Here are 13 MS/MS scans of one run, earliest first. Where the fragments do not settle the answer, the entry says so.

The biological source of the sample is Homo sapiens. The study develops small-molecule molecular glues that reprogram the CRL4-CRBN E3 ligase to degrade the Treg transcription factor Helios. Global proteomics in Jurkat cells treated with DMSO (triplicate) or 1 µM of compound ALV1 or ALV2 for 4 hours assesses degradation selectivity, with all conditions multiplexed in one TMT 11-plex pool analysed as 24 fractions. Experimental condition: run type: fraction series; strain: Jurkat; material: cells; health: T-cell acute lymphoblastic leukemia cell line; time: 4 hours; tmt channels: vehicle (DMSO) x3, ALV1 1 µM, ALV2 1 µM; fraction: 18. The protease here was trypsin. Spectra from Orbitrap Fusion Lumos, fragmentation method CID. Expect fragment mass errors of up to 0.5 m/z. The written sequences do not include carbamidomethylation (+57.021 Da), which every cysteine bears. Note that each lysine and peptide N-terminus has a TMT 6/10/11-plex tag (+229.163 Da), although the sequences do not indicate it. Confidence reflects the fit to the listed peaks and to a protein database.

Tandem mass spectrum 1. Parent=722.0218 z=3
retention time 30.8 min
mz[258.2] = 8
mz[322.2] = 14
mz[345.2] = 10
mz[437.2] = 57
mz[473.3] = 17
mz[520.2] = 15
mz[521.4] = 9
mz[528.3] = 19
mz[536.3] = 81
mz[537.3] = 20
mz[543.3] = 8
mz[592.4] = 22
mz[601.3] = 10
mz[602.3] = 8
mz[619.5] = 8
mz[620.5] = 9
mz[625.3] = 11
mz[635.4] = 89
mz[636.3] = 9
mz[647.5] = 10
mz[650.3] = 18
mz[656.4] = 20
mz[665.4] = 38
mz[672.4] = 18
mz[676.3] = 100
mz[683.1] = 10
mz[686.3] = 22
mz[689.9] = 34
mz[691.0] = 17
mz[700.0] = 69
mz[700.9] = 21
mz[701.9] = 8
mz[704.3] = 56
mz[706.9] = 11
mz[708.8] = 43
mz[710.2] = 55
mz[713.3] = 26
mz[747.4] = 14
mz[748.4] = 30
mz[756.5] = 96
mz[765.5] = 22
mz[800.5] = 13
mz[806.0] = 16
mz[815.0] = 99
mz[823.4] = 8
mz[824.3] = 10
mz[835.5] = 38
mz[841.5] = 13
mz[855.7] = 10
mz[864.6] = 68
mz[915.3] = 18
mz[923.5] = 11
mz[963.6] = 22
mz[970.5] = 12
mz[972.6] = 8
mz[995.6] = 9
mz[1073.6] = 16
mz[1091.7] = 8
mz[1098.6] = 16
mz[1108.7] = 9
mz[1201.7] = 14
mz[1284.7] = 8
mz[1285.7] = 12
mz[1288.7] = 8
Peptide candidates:
- AGGQEQN[Deamidated]GTQQSIVVDM[Oxidation]R	98%
Precursor mass error: +0.3 ppm
Protein match: DNA repair endonuclease XPF (ERCC4, Q92889)
Annotation:
m/z 322.2: y2
m/z 437.2: y3
m/z 536.3: y4
m/z 635.4: y5
m/z 748.4: y6
m/z 835.5: y7
m/z 963.6: y8
m/z 1091.7: y9
m/z 625.3: y11++
m/z 683.1: y12++
m/z 543.3: b4
m/z 672.4: b5
m/z 800.5: b6
m/z 972.6: b8
m/z 1073.6: b9
m/z 1201.7: b10
m/z 601.3: b10++
m/z 665.4: b11++
m/z 708.8: b12++
m/z 765.5: b13++
m/z 815.0: b14++
m/z 864.6: b15++
m/z 995.6: b17++
m/z 923.5: y17-H2O++
m/z 528.3: b9-H2O++
m/z 592.4: b10-H2O++
m/z 656.4: b11-H2O++
m/z 700.0: b12-H2O++
m/z 756.5: b13-H2O++
m/z 806.0: b14-H2O++
m/z 855.7: b15-H2O++
m/z 636.3: y5 13C

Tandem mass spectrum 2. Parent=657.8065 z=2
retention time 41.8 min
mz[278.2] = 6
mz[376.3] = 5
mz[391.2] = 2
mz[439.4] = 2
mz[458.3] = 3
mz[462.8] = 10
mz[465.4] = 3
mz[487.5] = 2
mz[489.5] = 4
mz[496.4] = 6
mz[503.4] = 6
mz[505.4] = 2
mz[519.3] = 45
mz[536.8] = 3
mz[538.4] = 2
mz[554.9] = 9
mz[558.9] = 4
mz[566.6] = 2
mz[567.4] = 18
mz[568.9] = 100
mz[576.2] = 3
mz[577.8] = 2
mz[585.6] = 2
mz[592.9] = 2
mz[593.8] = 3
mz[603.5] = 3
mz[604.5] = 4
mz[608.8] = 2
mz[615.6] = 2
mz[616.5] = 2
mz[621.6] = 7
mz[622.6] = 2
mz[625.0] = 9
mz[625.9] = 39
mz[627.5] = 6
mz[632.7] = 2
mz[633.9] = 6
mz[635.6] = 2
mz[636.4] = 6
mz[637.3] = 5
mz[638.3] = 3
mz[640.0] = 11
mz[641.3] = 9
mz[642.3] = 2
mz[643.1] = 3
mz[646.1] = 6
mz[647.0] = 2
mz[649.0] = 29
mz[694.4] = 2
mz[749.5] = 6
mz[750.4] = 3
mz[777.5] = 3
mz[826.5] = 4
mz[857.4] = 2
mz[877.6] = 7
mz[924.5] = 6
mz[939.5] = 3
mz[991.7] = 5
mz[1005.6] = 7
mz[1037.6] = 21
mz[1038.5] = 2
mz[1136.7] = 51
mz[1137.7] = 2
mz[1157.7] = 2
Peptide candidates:
- STACQM[Oxidation]LVC	99%
Precursor mass error: +0.3 ppm
Protein match: Importin-5 (IPO5, O00410)
Annotation:
m/z 278.2: y2
m/z 391.2: y3
m/z 826.5: y6
m/z 489.5: b3
m/z 777.5: b5
m/z 924.5: b6
m/z 1037.6: b7
m/z 1136.7: b8
m/z 749.5: a5
m/z 649.0: precursor-H2O++
m/z 1038.5: b7 13C
m/z 1137.7: b8 13C

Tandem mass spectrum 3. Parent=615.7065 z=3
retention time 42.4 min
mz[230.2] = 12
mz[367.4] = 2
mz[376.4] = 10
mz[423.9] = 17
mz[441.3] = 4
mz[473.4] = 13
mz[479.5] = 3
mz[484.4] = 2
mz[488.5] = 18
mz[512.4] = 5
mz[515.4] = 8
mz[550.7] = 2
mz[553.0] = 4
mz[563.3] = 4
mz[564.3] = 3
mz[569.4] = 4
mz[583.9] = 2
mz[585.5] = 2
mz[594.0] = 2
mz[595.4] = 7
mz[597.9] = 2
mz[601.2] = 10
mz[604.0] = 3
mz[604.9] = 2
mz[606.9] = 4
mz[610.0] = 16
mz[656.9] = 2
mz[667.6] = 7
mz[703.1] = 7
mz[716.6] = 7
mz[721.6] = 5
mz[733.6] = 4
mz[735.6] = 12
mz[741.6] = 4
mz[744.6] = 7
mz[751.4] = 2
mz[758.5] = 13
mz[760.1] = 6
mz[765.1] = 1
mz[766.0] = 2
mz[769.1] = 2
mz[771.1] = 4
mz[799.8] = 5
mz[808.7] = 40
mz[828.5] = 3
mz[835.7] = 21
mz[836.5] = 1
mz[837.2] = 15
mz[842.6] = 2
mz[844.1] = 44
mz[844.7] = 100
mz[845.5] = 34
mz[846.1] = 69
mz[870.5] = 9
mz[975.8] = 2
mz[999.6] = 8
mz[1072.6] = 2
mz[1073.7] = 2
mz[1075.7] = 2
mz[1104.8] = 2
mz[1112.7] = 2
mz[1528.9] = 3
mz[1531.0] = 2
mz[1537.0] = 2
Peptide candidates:
- PNATQEELKK	99%
Precursor mass error: +0.0 ppm
Protein match: DnaJ homolog subfamily A member 1 (DNAJA1, P31689)
Annotation:
m/z 376.4: y1
m/z 733.6: y2
m/z 367.4: y2++
m/z 423.9: y3++
m/z 975.8: y4
m/z 488.5: y4++
m/z 1104.8: y5
m/z 553.0: y5++
m/z 667.6: y7++
m/z 703.1: y8++
m/z 760.1: y9++
m/z 441.3: b2
m/z 512.4: b3
m/z 741.6: b5
m/z 870.5: b6
m/z 999.6: b7
m/z 1112.7: b8
m/z 735.6: b9++
m/z 716.6: y2-NH3
m/z 595.4: b4-H2O
m/z 484.4: a3
m/z 610.0: precursor-H2O+++

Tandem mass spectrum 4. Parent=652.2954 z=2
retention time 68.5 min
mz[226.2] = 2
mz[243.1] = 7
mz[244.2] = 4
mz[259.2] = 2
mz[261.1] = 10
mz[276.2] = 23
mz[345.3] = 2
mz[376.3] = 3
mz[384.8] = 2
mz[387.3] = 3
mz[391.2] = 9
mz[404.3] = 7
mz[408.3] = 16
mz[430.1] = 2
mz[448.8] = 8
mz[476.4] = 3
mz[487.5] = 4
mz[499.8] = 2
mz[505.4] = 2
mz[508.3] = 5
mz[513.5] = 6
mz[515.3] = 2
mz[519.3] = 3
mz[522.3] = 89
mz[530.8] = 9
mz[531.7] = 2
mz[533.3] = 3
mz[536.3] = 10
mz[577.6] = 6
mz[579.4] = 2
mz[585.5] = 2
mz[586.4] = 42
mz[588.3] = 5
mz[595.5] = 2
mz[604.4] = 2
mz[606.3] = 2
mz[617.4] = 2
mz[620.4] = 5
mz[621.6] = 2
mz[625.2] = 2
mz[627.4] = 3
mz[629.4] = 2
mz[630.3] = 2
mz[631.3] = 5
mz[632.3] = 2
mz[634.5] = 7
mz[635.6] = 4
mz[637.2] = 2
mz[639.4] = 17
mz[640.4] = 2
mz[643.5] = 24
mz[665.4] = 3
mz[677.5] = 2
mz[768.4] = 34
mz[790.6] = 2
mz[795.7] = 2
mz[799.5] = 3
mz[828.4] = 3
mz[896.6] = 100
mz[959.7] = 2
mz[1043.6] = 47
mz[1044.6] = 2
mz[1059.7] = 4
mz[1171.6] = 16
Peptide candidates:
- DMYEQFQN	99%
Precursor mass error: +0.7 ppm
Protein match: Signal recognition particle subunit SRP54 (SRP54, P61011)
Annotation:
m/z 261.1: y2
m/z 408.3: y3
m/z 536.3: y4
m/z 665.4: y5
m/z 828.4: y6
m/z 345.3: b1
m/z 476.4: b2
m/z 639.4: b3
m/z 768.4: b4
m/z 896.6: b5
m/z 1043.6: b6
m/z 1171.6: b7
m/z 243.1: y2-H2O
m/z 391.2: y3-NH3
m/z 519.3: y4-NH3
m/z 643.5: precursor-H2O++
m/z 640.4: b3 13C
m/z 1044.6: b6 13C

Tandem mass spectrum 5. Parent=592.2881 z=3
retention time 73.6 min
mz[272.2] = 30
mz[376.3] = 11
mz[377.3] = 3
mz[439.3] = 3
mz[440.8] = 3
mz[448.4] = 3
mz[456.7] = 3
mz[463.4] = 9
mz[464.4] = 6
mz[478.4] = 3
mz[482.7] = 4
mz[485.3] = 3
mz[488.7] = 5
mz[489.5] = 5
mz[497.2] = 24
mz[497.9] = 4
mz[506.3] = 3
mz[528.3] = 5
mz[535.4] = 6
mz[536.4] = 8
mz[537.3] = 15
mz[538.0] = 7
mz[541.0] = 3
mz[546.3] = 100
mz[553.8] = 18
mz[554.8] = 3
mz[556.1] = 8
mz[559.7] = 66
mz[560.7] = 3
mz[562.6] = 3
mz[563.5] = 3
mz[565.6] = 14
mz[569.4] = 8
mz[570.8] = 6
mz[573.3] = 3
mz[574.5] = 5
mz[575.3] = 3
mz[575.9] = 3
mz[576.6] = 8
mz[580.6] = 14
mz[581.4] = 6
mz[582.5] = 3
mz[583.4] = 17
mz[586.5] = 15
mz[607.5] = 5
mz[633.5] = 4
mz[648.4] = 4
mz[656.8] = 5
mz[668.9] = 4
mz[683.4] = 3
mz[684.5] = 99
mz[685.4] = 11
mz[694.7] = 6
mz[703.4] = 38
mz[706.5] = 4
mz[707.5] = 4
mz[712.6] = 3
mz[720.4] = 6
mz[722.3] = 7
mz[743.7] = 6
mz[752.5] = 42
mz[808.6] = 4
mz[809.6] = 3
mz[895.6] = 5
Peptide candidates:
- LLIDPNCSGHS[Phospho]PR	99%
Precursor mass error: -0.6 ppm
Protein match: Microprocessor complex subunit DGCR8 (DGCR8, Q8WYQ5)
Annotation:
m/z 272.2: y2
m/z 720.4: y6
m/z 546.3: y9++
m/z 684.5: b4
m/z 895.6: b6
m/z 668.9: b10++
m/z 752.5: b11++
m/z 497.2: y9-H3PO4++
m/z 537.3: y9-H2O++
m/z 703.4: b11-H3PO4++
m/z 559.7: precursor-H3PO4+++
m/z 586.5: precursor-H2O+++
m/z 685.4: b4 13C

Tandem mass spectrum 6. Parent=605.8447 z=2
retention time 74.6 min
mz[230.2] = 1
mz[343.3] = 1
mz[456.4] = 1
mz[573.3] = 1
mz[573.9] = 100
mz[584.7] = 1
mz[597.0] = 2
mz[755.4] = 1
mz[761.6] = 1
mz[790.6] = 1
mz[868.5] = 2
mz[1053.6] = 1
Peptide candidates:
- LITGM[Oxidation]FQR	90%
Precursor mass error: +0.5 ppm
Protein match: Elongation factor 1-gamma (EEF1G, P26641)
Annotation:
m/z 343.3: b1
m/z 456.4: b2
m/z 761.6: b5
m/z 597.0: precursor-H2O++

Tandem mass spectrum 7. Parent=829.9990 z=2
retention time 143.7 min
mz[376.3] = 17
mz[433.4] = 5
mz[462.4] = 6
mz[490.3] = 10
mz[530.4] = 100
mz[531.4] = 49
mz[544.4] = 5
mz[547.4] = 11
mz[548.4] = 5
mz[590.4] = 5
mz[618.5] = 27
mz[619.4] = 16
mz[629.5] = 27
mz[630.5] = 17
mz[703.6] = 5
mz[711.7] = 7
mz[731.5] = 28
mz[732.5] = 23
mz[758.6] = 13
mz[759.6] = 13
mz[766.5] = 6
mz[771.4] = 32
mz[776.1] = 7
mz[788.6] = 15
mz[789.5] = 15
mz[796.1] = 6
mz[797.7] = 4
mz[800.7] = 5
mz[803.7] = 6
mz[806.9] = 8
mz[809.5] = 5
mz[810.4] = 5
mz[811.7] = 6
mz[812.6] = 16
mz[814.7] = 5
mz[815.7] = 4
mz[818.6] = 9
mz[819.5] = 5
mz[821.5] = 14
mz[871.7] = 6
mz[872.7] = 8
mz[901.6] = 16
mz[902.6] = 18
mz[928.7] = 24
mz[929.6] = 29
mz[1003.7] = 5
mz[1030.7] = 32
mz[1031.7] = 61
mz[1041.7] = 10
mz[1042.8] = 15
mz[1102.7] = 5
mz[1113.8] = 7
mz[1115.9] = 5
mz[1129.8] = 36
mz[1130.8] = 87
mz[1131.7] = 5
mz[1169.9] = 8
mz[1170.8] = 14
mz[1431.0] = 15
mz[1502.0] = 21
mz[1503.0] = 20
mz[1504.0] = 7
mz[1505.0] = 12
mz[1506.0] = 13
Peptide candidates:
- PYGALGLEVPGK	99%
Precursor mass error: +1.5 ppm
Protein match: Histone-lysine N-methyltransferase 2D (KMT2D, O14686)
Annotation:
m/z 376.3: y1
m/z 433.4: y2
m/z 530.4: y3
m/z 629.5: y4
m/z 758.6: y5
m/z 871.7: y6
m/z 928.7: y7
m/z 1041.7: y8
m/z 1169.9: y10
m/z 490.3: b2
m/z 547.4: b3
m/z 618.5: b4
m/z 731.5: b5
m/z 788.6: b6
m/z 901.6: b7
m/z 1030.7: b8
m/z 1129.8: b9
m/z 462.4: a2
m/z 590.4: a4
m/z 703.6: a5
m/z 548.4: b3 13C

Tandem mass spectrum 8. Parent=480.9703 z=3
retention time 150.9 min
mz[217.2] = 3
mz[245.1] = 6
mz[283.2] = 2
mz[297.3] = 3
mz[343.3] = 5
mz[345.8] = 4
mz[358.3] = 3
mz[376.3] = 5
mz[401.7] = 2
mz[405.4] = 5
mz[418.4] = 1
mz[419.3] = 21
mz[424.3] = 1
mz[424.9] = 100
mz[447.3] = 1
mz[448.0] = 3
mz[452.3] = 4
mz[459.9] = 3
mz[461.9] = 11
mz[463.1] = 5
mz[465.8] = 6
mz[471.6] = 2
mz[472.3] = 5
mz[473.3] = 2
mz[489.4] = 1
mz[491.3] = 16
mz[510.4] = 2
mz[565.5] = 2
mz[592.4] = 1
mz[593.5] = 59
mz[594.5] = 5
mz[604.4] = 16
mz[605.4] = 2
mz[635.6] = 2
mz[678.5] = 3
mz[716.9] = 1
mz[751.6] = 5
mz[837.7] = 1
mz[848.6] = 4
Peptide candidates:
- IHIPFIS[Formyl]K	90%
Precursor mass error: -1.1 ppm
Protein match: COP9 signalosome complex subunit 2 (COPS2, P61201)
Annotation:
m/z 491.3: y2
m/z 604.4: y3
m/z 751.6: y4
m/z 848.6: y5
m/z 424.9: y5++
m/z 343.3: b1
m/z 593.5: b3
m/z 297.3: b3++
m/z 345.8: b4++
m/z 419.3: b5++
m/z 358.3: y1-H2O
m/z 472.3: y6-H2O++
m/z 452.3: a2
m/z 594.5: b3 13C
m/z 605.4: y3 13C

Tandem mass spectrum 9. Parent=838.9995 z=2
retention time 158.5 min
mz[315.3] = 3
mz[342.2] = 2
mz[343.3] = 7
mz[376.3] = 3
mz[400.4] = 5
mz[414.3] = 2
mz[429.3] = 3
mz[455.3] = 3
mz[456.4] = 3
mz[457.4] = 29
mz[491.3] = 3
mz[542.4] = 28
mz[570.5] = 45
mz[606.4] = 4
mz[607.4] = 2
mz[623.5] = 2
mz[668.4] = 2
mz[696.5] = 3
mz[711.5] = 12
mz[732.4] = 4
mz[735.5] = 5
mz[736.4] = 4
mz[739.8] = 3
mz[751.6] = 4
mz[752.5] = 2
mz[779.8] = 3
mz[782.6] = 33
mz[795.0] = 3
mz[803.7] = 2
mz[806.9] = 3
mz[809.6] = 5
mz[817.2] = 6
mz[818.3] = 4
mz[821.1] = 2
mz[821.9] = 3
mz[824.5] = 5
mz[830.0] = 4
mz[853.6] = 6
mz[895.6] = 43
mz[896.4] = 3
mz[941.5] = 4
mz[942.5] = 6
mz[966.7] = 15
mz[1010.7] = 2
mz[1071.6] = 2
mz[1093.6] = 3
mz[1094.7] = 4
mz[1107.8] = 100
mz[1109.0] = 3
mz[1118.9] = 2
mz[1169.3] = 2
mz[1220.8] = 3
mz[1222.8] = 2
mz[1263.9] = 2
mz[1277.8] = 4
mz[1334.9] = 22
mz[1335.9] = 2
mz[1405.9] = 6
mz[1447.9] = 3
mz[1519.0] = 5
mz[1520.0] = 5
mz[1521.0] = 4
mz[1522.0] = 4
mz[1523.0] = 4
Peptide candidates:
- LGGIPDALPTVAAPR	99%
Precursor mass error: +1.2 ppm
Protein match: Programmed cell death protein 2-like (PDCD2L, Q9BRP1)
Annotation:
m/z 414.3: y4
m/z 711.5: y7
m/z 824.5: y8
m/z 895.6: y9
m/z 1010.7: y10
m/z 1107.8: y11
m/z 1220.8: y12
m/z 1277.8: y13
m/z 400.4: b2
m/z 457.4: b3
m/z 570.5: b4
m/z 782.6: b6
m/z 853.6: b7
m/z 966.7: b8
m/z 1263.9: b11
m/z 1405.9: b13
m/z 315.3: a1
m/z 429.3: a3
m/z 542.4: a4
m/z 1334.9: b12 or y14
m/z 830.0: precursor-H2O++
m/z 896.4: y9 13C

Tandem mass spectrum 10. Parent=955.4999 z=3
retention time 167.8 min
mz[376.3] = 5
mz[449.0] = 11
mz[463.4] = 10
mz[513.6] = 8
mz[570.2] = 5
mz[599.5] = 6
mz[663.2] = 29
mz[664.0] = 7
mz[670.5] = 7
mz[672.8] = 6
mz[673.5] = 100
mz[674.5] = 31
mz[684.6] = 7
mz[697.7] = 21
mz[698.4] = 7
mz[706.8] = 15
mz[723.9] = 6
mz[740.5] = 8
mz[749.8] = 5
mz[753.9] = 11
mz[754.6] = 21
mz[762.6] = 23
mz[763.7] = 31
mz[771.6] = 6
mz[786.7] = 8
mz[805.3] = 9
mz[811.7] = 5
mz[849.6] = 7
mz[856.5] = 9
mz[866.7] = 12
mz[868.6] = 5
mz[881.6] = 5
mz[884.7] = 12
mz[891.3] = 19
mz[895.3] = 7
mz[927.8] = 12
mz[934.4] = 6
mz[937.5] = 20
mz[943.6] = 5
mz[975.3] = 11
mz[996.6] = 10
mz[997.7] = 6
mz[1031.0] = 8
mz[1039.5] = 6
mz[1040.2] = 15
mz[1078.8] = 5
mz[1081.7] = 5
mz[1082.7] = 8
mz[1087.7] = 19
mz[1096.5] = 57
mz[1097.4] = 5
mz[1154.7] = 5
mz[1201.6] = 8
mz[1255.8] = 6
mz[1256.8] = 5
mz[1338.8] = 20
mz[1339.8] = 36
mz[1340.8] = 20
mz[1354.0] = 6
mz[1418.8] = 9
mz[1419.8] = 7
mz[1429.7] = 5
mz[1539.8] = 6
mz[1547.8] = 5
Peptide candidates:
- LNAAYSFGTTYQQN[Deamidated]CEIPISK	40%
- LNAAYSFGTTYQQNCEIPISK isolated at M+1	25%
- LNAAYSFGTTYQ[Deamidated]QNCEIPISK	15%
- LNAAYSFGTTYQQ[Deamidated]NCEIPISK	10%
Protein match: Meckelin (TMEM67, Q5HYA8)
Annotation for the first candidate:
m/z 376.3: y1
m/z 463.4: y2
m/z 673.5: y4
m/z 786.7: y5
m/z 723.9: y10++
m/z 805.3: y11++
m/z 599.5: b4
m/z 762.6: b5
m/z 849.6: b6
m/z 996.6: b7
m/z 1154.7: b9
m/z 1255.8: b10
m/z 1418.8: b11
m/z 1040.2: b16++
m/z 1096.5: b17++
m/z 1201.6: b19++
m/z 1031.0: b16-H2O++
m/z 1087.7: b17-H2O++
m/z 674.5: y4 13C
m/z 997.7: b7 13C
m/z 1256.8: b10 13C
m/z 1419.8: b11 13C

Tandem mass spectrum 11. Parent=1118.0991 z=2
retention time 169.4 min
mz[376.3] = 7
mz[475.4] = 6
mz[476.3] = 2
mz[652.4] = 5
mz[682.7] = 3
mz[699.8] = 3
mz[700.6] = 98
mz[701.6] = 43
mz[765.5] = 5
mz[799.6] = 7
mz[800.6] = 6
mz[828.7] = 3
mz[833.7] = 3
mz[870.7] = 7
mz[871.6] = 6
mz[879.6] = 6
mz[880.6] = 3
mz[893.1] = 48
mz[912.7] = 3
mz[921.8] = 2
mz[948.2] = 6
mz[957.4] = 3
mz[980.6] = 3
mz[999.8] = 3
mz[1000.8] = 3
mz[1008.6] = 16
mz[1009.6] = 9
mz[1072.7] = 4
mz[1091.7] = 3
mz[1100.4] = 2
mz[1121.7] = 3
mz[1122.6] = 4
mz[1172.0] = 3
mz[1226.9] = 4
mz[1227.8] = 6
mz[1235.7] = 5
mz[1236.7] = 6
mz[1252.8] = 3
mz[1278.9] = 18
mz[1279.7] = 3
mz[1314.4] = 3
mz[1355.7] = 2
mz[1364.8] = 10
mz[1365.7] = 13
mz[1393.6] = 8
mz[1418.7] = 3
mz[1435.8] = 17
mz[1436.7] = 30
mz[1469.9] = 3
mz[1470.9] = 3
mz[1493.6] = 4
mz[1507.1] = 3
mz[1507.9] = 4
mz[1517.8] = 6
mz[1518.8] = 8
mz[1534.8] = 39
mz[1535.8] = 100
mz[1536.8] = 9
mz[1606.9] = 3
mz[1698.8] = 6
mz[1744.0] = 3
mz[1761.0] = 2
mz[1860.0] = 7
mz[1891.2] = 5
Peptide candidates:
- DFCLNEINEAVPQVK isolated at M+1	40%
- DFCLN[Deamidated]EINEAVPQVK	35%
- DFCLNEIN[Deamidated]EAVPQVK	15%
Protein match: G protein-coupled receptor kinase 3 (GRK3, P35626)
Annotation for the first candidate:
m/z 376.3: y1
m/z 475.4: y2
m/z 700.6: y4
m/z 799.6: y5
m/z 870.7: y6
m/z 999.8: y7
m/z 1226.9: y9
m/z 1469.9: y11
m/z 652.4: b3
m/z 765.5: b4
m/z 879.6: b5
m/z 1008.6: b6
m/z 1121.7: b7
m/z 1235.7: b8
m/z 1364.8: b9
m/z 1435.8: b10
m/z 1534.8: b11
m/z 1418.7: b10-NH3
m/z 1517.8: b11-NH3
m/z 980.6: a6
m/z 476.3: y2 13C
m/z 701.6: y4 13C
m/z 880.6: b5 13C
m/z 1009.6: b6 13C
m/z 1470.9: y11 13C

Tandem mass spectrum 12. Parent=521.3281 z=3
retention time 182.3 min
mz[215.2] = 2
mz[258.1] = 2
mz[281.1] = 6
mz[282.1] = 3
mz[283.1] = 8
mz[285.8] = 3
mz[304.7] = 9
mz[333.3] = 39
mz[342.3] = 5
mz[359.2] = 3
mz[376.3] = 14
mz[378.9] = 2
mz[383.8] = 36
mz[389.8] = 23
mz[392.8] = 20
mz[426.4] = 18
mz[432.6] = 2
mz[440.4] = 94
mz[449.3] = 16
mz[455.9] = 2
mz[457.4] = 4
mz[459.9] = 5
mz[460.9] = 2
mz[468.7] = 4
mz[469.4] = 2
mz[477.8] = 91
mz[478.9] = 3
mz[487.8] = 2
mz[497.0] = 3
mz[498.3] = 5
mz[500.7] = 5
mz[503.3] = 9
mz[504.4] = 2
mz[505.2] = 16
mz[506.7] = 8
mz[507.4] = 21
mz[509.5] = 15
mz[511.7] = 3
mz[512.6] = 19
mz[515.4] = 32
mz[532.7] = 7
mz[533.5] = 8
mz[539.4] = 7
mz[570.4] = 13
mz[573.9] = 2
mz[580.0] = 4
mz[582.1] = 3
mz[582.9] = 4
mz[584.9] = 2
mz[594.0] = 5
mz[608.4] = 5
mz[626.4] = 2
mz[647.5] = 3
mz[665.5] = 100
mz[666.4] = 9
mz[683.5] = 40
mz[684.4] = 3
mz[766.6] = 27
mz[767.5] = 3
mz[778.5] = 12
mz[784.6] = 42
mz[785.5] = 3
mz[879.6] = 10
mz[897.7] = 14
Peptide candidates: not identified

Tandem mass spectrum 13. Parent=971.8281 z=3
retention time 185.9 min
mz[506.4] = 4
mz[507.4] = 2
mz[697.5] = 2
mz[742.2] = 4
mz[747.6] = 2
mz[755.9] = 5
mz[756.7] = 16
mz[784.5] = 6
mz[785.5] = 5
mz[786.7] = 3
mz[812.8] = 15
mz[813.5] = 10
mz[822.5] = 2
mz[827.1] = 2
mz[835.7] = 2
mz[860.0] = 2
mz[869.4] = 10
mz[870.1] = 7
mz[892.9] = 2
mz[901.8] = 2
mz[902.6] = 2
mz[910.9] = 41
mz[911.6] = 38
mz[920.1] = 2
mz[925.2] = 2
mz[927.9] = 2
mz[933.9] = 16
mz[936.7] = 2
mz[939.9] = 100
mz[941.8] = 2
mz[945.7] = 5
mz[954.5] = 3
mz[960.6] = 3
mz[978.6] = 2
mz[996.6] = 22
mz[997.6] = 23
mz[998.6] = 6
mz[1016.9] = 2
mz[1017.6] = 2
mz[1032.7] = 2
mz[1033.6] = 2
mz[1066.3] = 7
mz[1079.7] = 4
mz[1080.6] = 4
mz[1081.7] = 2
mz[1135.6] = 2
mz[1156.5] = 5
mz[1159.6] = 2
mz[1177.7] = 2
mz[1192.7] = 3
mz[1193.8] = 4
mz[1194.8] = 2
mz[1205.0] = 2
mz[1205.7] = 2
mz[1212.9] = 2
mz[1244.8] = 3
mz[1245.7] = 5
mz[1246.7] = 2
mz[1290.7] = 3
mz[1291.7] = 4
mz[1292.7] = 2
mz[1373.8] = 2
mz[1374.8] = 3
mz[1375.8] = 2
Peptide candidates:
- YLPGAITSPDEHILT[Phospho]PDSSFSK	98%
Precursor mass error: +0.3 ppm
Protein match: Microtubule-associated protein 1A (MAP1A, P78559)
Annotation:
m/z 697.5: y4
m/z 784.5: y5
m/z 996.6: y7
m/z 1290.7: y9
m/z 506.4: b2
m/z 945.7: b7
m/z 1032.7: b8
m/z 1244.8: b10
m/z 755.9: b12++
m/z 812.8: b13++
m/z 869.4: b14++
m/z 978.6: y7-H2O
m/z 1079.7: y8-H3PO4
m/z 1159.6: y8-H2O
m/z 1192.7: y9-H3PO4
m/z 910.9: b15-H3PO4++
m/z 507.4: b2 13C